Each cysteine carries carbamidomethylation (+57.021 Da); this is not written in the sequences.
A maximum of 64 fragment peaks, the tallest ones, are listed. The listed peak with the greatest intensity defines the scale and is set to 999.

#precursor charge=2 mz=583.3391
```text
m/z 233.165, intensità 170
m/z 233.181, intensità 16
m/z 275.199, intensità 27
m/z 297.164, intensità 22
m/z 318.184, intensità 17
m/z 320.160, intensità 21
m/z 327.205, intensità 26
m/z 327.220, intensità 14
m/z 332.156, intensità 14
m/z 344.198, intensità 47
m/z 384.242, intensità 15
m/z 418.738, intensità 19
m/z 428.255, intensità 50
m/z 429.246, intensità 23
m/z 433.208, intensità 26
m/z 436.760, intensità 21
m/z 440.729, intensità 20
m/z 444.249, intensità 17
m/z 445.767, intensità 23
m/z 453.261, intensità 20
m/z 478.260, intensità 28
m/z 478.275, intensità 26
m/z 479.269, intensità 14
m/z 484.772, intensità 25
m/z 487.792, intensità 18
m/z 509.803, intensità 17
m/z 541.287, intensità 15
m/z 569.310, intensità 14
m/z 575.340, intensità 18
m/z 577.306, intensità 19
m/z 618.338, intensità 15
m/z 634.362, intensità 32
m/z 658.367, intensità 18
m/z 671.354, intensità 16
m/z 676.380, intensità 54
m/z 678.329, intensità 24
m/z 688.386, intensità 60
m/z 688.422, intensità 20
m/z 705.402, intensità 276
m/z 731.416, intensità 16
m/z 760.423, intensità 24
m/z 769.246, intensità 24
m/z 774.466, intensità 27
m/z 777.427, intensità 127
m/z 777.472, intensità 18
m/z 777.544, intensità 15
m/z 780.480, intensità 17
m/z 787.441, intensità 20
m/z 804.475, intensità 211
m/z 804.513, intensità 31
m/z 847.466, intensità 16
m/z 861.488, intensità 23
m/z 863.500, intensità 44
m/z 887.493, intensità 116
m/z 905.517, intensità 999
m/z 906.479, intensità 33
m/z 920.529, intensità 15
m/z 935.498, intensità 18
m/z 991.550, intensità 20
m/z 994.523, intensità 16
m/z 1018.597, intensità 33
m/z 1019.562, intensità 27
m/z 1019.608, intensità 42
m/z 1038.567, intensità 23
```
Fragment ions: 905.517 (y8), 705.402 (y6), 804.475 (y7), 233.165 (a2), 887.493 (y8-H2O), 344.198 (b3-H2O), 1019.608 (y9 isotope), 1018.597 (y9), 634.362 (y5), 478.260 (y4), 1019.562 (b9), 787.441 (y7-NH3), 453.261 (y8++), 509.803 (y9++), 332.156 (int(PYA))
ID: FITVARPYAK
Confidence in the match: very high
Calculated monoisotopic mass: 1164.6655 Da
Mass error: -1.6 ppm
Explained intensity: 63%
Protein: ATP synthase subunit delta (atpH, P0ABA5)
Residues: 4-13
Precursor neutral mass: 1164.664 Da
Order not fixed by the main ion series: P7-A9

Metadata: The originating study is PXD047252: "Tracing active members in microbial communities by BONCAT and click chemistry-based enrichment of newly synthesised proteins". Species in the dataset: Saccharomyces cerevisiae and Escherichia coli str. K-12 substr. W3110. Recorded for this sample: extract: newly synthesised protein eluate (amino acid-blocked streptavidin beads). Enzymatic digestion was performed using trypsin. Data acquired on Bruker Daltonics timsTOF series.